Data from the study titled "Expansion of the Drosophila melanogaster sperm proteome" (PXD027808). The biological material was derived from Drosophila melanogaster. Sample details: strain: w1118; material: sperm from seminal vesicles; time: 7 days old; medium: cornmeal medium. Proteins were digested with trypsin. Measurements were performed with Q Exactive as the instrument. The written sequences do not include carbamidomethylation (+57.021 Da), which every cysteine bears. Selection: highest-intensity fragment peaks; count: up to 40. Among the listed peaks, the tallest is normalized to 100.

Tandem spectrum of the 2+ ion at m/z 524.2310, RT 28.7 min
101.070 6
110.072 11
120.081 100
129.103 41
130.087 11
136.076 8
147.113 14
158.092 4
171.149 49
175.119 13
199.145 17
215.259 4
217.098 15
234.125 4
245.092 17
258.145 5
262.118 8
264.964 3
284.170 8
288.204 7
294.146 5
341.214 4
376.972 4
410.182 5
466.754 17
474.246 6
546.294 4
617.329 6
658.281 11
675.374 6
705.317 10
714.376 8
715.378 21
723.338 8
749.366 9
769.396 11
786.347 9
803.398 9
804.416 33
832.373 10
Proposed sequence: FNQSNYM[Oxidation]K
Estimated probability: 99%
Runners-up: none close
Modified residues: oxidation on M7
Calculated mass: 1046.4491 Da
Precursor error: -1.6 ppm
Intensity explained: 43%
Protein: Dynein heavy chain at 62B (Dhc62B, Q7KVA7)
Location: 2951-2958
Ion assignments:
imm. Q: 101.07
imm. F: 120.08
y1-H2O+: 129.10
y1-NH3+: 130.09
imm. Y: 136.08
y1+: 147.11
a2+: 234.13
b2-NH3+: 245.09
b2+: 262.12
y2+: 294.15
y5+: 658.28
y6+: 786.35